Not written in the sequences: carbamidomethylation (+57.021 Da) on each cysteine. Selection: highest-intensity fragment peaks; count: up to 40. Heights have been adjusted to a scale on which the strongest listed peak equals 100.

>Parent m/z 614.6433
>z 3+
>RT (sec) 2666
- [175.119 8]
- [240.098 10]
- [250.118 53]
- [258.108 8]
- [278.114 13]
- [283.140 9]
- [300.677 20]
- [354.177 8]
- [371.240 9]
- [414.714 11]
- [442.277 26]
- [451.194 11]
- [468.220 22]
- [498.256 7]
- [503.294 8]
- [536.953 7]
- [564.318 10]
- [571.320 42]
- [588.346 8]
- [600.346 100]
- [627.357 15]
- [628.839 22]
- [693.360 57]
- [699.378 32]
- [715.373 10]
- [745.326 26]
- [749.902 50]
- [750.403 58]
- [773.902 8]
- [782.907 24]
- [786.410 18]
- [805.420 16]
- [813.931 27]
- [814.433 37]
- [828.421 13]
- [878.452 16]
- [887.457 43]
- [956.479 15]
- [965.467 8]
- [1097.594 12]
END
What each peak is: 175.119 y1 +R, 503.294 y5, 600.346 y6 +P, 300.677 y6++, 715.373 y7 +D, 786.410 y8 +A, 887.457 y9 +T, 1097.594 y11 +PL, 782.907 y16++, 278.114 b2 +NY, 745.326 b7, 773.902 y16-H2O++, 250.118 a2, 283.140 internal PGQ, 354.177 internal PGQA, 468.220 internal PGQAN, 498.256 internal PLTAD
Possible peptides:
1. NYPGQANPLTADPGSLAR [fairly high]
Modifications: none
Chemical formula: C79H124N24O27
Calculated monoisotopic mass: 1840.9068 Da
Share of listed intensity explained: 43%
Bonds covered: 8 of 17
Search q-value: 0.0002
Observed mass: 1840.908 Da
Probable co-eluting peptide: RLTAEQEQLEEQLRGELQQR/4 at m/z 614.32, with 371.240 b3, 442.277 b4, 571.320 b5, 699.378 b6, 828.421 b7, 956.479 b8

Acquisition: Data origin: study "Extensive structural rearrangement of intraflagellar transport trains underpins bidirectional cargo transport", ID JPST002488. The sample was prepared from Chlamydomonas reinhardtii. Recorded for this sample: strain: CC-4422 (dhc1b-3, mt+); genotype: dhc1b-3 temperature-sensitive dynein-2 heavy chain mutant; material: cilia; treatment: 34 °C for 10 hours, in situ DSSO cross-linking; medium: Tris-acetate-phosphate (TAP); extract: DSSO cross-linked peptides, size exclusion chromatography fraction; fraction: SEC C4. Digestion enzyme: trypsin. For these measurements the instrument was Orbitrap Eclipse.